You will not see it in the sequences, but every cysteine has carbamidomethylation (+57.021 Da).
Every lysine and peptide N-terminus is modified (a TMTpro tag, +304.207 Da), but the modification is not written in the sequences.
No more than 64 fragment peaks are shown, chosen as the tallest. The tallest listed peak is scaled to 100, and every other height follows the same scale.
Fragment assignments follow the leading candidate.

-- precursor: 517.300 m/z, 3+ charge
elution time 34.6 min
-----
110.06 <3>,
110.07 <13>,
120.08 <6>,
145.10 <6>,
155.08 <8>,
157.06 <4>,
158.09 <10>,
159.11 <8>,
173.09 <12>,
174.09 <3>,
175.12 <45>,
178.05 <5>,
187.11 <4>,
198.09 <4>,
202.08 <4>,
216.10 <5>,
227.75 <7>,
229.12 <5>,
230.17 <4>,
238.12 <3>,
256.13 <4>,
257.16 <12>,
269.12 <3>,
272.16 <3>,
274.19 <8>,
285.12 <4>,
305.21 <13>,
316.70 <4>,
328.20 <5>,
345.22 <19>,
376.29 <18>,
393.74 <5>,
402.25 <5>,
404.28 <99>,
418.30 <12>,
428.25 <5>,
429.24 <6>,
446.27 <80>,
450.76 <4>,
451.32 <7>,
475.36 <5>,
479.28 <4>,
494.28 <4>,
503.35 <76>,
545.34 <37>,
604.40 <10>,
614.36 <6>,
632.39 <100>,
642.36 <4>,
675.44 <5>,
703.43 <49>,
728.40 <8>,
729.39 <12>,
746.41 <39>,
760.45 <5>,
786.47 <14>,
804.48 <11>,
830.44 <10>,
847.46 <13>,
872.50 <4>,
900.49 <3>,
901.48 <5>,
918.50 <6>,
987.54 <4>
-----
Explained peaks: 175.12 (y1); 274.19 (y2); 345.22 (y3); 446.27 (y4); 545.34 (y5); 746.41 (y7); 847.46 (y8); 404.28 (b1); 503.35 (b2); 632.39 (b3); 703.43 (b4); 804.48 (b5); 158.09 (y1-17); 257.16 (y2-17); 328.20 (y3-17); 429.24 (y4-17); 614.36 (y6-18); 728.40 (y7-18); 729.39 (y7-17); 830.44 (y8-17); 900.49 (y9-18); 786.47 (b5-18); 987.54 (b7-18); 376.29 (a1); 475.36 (a2); 604.40 (a3); 675.44 (a4); 145.10 (AT-28 internal); 155.08 (AT-18 internal); 159.11 (SV-28 internal); 173.09 (AT internal); 174.09 (NS-28 internal); 187.11 (SV internal); 198.09 (TN-18 internal); 202.08 (NS internal); 216.10 (TN internal); 229.12 (VE internal); 272.16 (VTA internal); 305.21 (intact tag)
Suggested sequence: VVEATNSVTAVR
ID confidence: 0.99
Mods: only the fixed ones | Chemical formula: C60[13C]7H117N17[15N]2O22 | Calculated mass: 1548.8796 Da | Bonds covered: 10 of 11 | Protein match: Transcriptional regulator ATRX (ATRX, P46100) | Residues: 2335-2346 | Taxon: Homo sapiens | Measured neutral mass: 1548.878 Da

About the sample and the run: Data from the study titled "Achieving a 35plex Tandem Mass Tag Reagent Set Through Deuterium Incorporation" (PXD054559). Biological source: Homo sapiens. Experimental condition: material: cells. The enzyme used for digestion was trypsin. Fragmentation used: HCD.